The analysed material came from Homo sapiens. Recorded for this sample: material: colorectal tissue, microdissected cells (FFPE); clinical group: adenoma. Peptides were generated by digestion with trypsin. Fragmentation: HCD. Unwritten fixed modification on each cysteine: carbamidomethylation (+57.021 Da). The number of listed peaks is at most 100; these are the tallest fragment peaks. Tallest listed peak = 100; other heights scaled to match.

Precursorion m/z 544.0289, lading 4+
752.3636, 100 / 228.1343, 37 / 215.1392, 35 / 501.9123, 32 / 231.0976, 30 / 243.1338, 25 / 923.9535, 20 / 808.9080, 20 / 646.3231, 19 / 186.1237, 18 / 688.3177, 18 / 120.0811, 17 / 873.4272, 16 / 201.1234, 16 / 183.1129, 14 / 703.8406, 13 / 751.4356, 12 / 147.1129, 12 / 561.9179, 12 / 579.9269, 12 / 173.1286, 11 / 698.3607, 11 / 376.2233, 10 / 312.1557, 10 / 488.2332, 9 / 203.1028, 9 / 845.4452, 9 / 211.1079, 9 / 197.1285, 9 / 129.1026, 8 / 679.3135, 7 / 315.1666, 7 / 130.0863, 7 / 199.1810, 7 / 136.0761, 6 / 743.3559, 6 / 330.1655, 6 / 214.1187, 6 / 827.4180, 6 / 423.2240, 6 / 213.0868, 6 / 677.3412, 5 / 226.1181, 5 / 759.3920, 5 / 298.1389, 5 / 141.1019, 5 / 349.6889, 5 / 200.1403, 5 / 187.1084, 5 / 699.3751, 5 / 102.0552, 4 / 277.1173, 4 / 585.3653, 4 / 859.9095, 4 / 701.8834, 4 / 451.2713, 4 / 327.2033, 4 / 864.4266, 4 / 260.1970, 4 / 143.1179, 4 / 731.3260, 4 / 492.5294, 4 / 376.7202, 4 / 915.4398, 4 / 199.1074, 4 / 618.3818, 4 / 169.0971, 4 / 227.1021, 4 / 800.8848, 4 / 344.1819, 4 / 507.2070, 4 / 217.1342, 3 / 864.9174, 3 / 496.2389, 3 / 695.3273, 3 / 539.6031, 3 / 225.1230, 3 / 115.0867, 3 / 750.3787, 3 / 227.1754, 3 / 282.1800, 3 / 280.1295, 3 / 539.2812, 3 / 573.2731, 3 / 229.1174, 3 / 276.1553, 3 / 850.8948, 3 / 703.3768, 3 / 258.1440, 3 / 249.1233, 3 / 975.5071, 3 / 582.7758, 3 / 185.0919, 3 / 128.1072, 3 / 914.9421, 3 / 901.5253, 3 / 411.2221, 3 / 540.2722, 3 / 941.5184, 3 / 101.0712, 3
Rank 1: INVTEIPDTLREDQMRDK (prob. 0.99)
PTMs: none | Formula: C90H153N27O33S | Theoretical neutral mass: 2172.0845 Da | Mass error: +0.9 ppm | Matched intensity: 43% | Bond coverage: 9 of 17 | Organism: Homo sapiens | Neutral mass: 2172.086 Da
Fragment ions: 101.07 imm(Q) | 102.06 imm(E) | 129.10 y1-H2O | 130.09 y1-NH3 | 147.11 y1 | 200.14 a2 | 211.11 b2-NH3 | 228.13 b2 | 315.17 internal NVT | 327.20 b3 | 330.17 y5-H2O++ | 344.18 internal TEI | 411.22 b4-NH3 | 501.91 y12+++ | 539.28 b5-H2O | 539.60 y13+++ | 540.27 b5-NH3 | 646.32 y10++ | 677.34 y5 | 695.33 y11-NH3++ | 703.84 y11++ | 743.36 y12-H2O++ | 752.36 y12++ | 808.91 y13++ | 864.43 y14-H2O++ | 864.92 y14-NH3++ | 873.43 y14++ | 914.94 y15-H2O++ | 915.44 y15-NH3++ | 923.95 y15++